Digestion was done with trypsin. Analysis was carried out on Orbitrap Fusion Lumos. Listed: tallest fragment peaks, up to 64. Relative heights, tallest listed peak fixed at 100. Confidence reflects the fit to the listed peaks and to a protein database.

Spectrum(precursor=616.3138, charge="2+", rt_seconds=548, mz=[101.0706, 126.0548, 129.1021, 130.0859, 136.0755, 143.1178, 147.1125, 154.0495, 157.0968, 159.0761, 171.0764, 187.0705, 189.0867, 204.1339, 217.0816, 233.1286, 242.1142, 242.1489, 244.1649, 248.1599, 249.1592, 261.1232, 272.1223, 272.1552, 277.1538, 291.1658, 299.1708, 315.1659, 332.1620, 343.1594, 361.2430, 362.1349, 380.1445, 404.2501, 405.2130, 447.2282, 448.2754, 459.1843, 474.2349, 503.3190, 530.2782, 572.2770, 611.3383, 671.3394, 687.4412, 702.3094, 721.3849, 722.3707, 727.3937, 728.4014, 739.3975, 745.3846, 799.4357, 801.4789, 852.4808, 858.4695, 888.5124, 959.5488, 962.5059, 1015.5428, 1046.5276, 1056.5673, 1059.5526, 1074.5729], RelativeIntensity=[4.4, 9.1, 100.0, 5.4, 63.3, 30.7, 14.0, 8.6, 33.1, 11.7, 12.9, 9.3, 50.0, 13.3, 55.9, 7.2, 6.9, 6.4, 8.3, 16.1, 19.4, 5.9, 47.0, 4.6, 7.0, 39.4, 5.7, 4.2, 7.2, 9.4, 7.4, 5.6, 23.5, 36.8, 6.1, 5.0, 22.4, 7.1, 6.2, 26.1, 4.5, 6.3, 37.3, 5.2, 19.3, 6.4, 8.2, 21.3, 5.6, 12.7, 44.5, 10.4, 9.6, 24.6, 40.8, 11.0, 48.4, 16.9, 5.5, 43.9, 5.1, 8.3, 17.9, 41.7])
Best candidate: SEYLQYSLTK
Match probability: 99%
Matched intensity: 47%
Backbone bonds with an ion: 8 of 9
Neutral mass: 1230.613 Da
Residues the ladder does not order: S1-E2
Explained peaks: 101.0706: Imm-Q, 129.1021: y1-18, 130.0859: y1-17, 136.0755: Imm-Y, 147.1125: y1, 189.0867: a2, 217.0816: b2, 248.1599: y2, 361.2430: y3, 362.1349: b3-18, 380.1445: b3, 405.2130: int YLQ, 448.2754: y4, 611.3383: y5, 721.3849: y6-18, 722.3707: y6-17, 739.3975: y6, 852.4808: y7, 1015.5428: y8